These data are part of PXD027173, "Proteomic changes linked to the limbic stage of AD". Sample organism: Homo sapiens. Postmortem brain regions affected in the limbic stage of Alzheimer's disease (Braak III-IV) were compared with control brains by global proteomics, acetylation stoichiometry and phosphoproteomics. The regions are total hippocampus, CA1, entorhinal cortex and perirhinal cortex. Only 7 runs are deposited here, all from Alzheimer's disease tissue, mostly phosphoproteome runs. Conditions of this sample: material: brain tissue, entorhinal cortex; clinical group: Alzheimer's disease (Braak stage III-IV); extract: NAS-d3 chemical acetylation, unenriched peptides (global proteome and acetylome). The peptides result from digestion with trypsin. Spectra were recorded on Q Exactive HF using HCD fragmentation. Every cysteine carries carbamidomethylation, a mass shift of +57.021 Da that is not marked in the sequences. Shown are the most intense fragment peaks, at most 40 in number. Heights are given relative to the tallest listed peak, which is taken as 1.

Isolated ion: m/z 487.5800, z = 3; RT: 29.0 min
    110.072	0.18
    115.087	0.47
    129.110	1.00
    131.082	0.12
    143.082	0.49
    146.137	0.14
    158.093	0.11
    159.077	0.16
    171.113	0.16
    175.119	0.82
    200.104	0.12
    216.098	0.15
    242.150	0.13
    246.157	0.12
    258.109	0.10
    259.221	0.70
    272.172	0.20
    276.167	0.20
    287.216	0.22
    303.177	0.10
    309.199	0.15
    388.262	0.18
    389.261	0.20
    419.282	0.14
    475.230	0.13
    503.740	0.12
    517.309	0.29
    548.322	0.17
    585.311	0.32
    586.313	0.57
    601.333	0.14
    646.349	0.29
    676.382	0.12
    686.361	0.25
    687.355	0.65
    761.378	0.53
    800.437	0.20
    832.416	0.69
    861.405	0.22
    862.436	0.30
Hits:
1. AQGVVGPGPHEEQR - 80%
Observed mass: 1459.718 Da
Peak annotations: y1 at 175.119; y2 at 303.177; y8^2+ at 475.230; y9^2+ at 503.740; b2 at 200.104; y1-NH3 at 158.093; Imm-H at 110.072